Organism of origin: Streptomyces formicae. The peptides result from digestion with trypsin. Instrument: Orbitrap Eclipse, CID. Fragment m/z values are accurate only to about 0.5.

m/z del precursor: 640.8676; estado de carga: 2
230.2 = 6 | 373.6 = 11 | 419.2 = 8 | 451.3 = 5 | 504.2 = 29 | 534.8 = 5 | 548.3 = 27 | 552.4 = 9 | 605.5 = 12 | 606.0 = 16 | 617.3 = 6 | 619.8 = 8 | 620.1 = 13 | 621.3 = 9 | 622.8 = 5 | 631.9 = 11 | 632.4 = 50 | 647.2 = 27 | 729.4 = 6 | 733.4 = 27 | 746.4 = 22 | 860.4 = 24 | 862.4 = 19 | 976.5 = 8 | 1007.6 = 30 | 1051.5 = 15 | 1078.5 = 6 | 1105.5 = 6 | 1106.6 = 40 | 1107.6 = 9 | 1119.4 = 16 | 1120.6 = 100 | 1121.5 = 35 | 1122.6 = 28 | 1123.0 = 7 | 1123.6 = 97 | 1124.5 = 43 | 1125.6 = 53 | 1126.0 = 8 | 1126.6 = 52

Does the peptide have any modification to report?
Yes. Mods: a TMTpro tag on the N-terminus.

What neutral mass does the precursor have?
1279.721 Da, where the mass equals 2 times (m/z − 1.00728).

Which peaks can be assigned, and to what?
733.4 -> y6 | 862.4 -> y7 +E | 419.2 -> b1 +[+304.2071]-N | 548.3 -> b2 +E | 647.2 -> b3 +V | 746.4 -> b4 +V | 860.4 -> b5 +N | 1007.6 -> b6 +F | 1106.6 -> b7 +V | 617.3 -> y5-NH3 | 729.4 -> b4-NH3 | 1078.5 -> a7 | 631.9 -> parent-H2O 2+ | 1107.6 -> b7 iso1

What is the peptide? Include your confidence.
- [+304.2071]-NEVVNFVR (confidence 99%)

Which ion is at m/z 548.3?
It is b2 at m/z 548.3: the first 2 residues (NE), charge 1+.

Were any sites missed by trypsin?
It has none.

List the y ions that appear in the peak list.
y6 and y7.